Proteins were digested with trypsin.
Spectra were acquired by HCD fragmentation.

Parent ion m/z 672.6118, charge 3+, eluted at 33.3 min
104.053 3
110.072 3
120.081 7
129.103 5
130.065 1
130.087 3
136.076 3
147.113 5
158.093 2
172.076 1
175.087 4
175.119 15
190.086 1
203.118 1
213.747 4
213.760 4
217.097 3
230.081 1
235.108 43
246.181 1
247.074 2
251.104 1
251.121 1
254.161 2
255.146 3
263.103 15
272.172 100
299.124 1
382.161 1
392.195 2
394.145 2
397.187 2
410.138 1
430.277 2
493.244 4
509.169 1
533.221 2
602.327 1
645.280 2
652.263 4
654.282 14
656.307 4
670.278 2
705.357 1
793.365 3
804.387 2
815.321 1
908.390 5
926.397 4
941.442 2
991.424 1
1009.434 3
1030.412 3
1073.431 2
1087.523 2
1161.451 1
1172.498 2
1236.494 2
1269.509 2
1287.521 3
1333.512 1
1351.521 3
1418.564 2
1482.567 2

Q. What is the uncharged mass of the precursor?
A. The m/z less the proton mass (1.00728), all multiplied by 3, is 2014.814 Da.

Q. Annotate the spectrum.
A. y1 +R 175.119, y2 +P 272.172, y5 +SKD 602.327, y7 +SD 804.387, y8 +H 941.442, b2 +DF 263.103, b3 +M 394.145, b4 +D 509.169, b14^2 815.321, y1-17 158.093, y2-18 254.161, y2-17 255.146, a2 235.108, MD internal 247.074, MDY internal 410.138, Imm-M 104.053, Imm-H 110.072, Imm-F 120.081, Imm-Y 136.076

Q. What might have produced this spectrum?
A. DFMDYM(ox)GAQHSDSKDPR
Estimated confidence: 95%

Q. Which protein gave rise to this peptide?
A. Ribosomal oxygenase 1 (RIOX1, Q9H6W3, Homo sapiens), residues 457 to 473.

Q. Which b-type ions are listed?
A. b2, b3, b4 and b14.

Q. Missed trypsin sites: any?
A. 1, located after K14.